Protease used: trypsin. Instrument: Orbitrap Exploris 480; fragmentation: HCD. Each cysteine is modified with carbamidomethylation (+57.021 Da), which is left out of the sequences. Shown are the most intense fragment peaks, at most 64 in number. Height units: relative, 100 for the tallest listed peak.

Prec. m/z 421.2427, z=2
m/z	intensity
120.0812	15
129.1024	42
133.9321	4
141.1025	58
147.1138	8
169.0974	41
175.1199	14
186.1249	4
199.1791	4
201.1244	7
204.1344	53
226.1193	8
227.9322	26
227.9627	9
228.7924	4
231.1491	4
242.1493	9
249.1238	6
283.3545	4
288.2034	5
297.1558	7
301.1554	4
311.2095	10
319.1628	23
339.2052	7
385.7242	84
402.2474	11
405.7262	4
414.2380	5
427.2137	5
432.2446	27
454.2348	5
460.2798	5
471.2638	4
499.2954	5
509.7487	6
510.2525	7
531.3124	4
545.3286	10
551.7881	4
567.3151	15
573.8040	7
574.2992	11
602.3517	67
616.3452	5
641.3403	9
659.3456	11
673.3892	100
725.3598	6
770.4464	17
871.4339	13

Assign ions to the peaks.
y1+ at 147.1138, y2+ at 204.1344, y3+ at 319.1628, y4+ at 432.2446, y5+ at 545.3286, y6+ at 602.3517, y7+ at 673.3892, y8+ at 770.4464, y8++ at 385.7242, b2+ at 169.0974, b4+ at 297.1558, y1-H2O+ at 129.1024, y2-H2O+ at 186.1249, y4-H2O+ at 414.2380, a2+ at 141.1025, int PAG at 226.1193, int AGI at 242.1493, int PAGI at 339.2052, int PAGILD at 567.3151

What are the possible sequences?
APAGILDGK (99%)

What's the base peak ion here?
Assignment for m/z 673.3892: y7+, i.e. the last 7 residues (AGILDGK), charge 1+.